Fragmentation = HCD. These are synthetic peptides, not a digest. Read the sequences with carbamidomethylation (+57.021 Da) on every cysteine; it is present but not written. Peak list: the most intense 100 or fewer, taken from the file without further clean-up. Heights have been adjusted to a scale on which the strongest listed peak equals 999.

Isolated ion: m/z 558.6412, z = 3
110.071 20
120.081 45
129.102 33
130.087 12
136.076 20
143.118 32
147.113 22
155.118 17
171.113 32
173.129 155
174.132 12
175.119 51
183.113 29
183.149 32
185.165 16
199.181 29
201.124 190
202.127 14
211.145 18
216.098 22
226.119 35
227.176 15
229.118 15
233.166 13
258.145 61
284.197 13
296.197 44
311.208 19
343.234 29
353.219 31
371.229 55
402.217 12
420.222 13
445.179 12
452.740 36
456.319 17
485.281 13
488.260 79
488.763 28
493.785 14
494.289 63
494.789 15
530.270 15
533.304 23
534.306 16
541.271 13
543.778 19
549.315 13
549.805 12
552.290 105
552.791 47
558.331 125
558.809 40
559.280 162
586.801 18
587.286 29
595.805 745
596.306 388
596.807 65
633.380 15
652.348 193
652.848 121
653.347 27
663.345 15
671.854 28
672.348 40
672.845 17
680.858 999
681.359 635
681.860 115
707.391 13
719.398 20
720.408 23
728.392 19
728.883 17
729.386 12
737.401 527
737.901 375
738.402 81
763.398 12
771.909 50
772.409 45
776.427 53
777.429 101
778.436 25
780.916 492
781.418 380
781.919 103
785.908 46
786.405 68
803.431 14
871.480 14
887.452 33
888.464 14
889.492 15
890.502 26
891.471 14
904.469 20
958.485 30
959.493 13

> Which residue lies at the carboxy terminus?
R = arginine.

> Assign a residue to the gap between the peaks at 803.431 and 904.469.
That is a gap of 101.038, so it matches threonine (T) (residue mass 101.048).

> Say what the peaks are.
175.119	y1 +R
803.431	y7
402.217	y7^2+
904.469	y8 +T
452.740	y8^2+
488.260	y9^2+ +A
552.290	y10^2+ +Q
595.805	y11^2+ +S
652.348	y12^2+ +I
680.858	y13^2+ +G
737.401	y14^2+ +L
780.916	y15^2+ +S
201.124	b2 +LS
371.229	b4 +LG
728.392	y6-18
786.405	y7-17
887.452	y8-17
958.485	y9-17
543.778	y10-17^2+
586.801	y11-18^2+
671.854	y13-18^2+
672.348	y13-17^2+
728.883	y14-17^2+
771.909	y15-18^2+
183.113	b2-18
296.197	b3-18
353.219	b4-18
173.129	a2
343.234	a4
143.118	int(LG-28)
171.113	int(LG)
216.098	int(SQ)
258.145	int(SLG)
284.197	int(LGI)
174.132	a2 isotope
202.127	b2 isotope
488.763	y9^2+ isotope
552.791	y10^2+ isotope
596.306	y11^2+ isotope
596.807	y11^2+ 2nd isotope
652.848	y12^2+ isotope
653.347	y12^2+ 2nd isotope
672.845	y13-17^2+ isotope
681.359	y13^2+ isotope
681.860	y13^2+ 2nd isotope
729.386	y14-17^2+ isotope
737.901	y14^2+ isotope
738.402	y14^2+ 2nd isotope
772.409	y15-18^2+ isotope
781.418	y15^2+ isotope
781.919	y15^2+ 2nd isotope
959.493	y9-17 isotope

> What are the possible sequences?
  LSLGISQATGSAARWR (99%)

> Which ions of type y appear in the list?
y1, y7, y8, y9, y10, y11, y12, y13, y14 and y15.

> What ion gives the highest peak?
m/z 680.858 is labelled y13^2+, which refers to the last 13 residues (GISQATGSAARWR), charge 2+.

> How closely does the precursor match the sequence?
From the calculated m/z, 558.6409, an error of +0.5 ppm follows.

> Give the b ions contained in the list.
b2 and b4.